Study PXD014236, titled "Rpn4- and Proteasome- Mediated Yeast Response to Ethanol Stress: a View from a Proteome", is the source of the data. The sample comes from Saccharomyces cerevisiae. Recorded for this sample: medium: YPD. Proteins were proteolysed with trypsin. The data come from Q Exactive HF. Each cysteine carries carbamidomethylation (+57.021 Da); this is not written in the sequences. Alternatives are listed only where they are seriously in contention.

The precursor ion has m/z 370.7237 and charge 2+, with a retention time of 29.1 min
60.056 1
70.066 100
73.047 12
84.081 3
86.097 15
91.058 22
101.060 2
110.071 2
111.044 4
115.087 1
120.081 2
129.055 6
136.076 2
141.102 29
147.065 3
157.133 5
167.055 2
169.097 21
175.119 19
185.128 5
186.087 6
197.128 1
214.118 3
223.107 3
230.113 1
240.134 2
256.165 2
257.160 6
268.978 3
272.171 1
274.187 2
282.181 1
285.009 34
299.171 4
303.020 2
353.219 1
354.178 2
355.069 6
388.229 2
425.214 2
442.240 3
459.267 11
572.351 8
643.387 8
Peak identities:
* 70.066 = immonium P
* 141.102 = a(2)
* 169.097 = b(2)
* 175.119 = y(1)
* 86.097 = immonium L/I
* 459.267 = y(4)
* 572.351 = y(5)
* 643.387 = y(6)
* 257.160 = y(2)-NH3
* 186.087 = internal-AN
* 157.133 = internal-AI-CO
* 185.128 = internal-AI
* 299.171 = internal-IAN
* 442.240 = y(4)-NH3
* 214.118 = internal-NV
* 274.187 = y(2)
* 256.165 = internal-AIA
* 388.229 = y(3)
* 353.219 = b(4)
* 282.181 = b(3)
Top candidate: PAIANVR (high)
PTMs: none | Elemental formula: C32H57N11O9 | Theoretical neutral mass: 739.4341 Da | Intensity explained: 68% | Bonds covered: 6 of 6 | Source protein: C-1-tetrahydrofolate synthase, cytoplasmic (ADE3, P07245) | Location: 408-414 | Neutral mass: 739.433 Da | Order taken from the database: none